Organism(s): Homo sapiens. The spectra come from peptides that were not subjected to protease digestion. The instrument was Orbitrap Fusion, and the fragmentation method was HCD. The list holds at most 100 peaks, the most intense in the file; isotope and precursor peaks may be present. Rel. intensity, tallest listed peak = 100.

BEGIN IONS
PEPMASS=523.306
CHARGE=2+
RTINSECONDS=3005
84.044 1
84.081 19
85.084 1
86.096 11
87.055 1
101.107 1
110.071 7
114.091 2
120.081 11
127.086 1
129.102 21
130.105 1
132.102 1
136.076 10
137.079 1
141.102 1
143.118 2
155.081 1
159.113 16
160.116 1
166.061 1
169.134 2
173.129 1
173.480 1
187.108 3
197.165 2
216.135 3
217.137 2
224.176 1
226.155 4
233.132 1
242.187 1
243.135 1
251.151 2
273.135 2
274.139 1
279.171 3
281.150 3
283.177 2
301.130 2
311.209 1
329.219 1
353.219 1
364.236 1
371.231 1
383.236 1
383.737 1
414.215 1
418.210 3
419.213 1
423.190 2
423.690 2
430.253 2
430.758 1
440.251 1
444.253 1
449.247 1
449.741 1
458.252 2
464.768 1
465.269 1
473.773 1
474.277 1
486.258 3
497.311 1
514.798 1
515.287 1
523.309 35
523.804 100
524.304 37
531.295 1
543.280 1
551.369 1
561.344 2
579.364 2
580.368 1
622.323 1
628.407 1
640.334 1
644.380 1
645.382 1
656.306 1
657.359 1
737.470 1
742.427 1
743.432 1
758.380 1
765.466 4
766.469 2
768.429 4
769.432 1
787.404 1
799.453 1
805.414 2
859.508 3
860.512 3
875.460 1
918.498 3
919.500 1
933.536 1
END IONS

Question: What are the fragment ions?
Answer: 523.309 = prec(2+), 84.081 = imm. K-NH3, 159.113 = a2, 86.096 = imm. L/I, 136.076 = imm. Y, 110.071 = imm. H, 765.466 = b7, 281.150 = y2, 418.210 = y3, 859.508 = y7, 187.108 = b2, 860.512 = y7 isotope, 766.469 = b7 isotope, 430.253 = y7(2+), 160.116 = a2 isotope, 383.236 = b7(2+), 464.768 = b8(2+), 364.236 = int. LIH, 311.209 = int. SKL-H2O, 465.269 = b8(2+) isotope, 419.213 = y3 isotope, 101.107 = imm. K, 628.407 = b6, 644.380 = y5, 137.079 = imm. Y isotope, 383.737 = b7(2+) isotope, 329.219 = int. SKL, 531.295 = y4, 85.084 = imm. K-NH3 isotope, 430.758 = y7(2+) isotope, 737.470 = a7, 497.311 = b5-H2O, 514.798 = prec-NH3(2+), 645.382 = y5 isotope, 414.215 = int. IHY

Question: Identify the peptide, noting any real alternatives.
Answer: SVSKLIHYV
Match probability: 0.99
Looks chimeric with: KLEDGPKFL/2 at m/z 523.80, with 132.102 = y1, 242.187 = b2, 279.171 = y2, 371.231 = b3, 486.258 = b4, 543.280 = b5, 561.344 = y5, 640.334 = b6, 768.429 = b7, 805.414 = y7, 918.498 = y8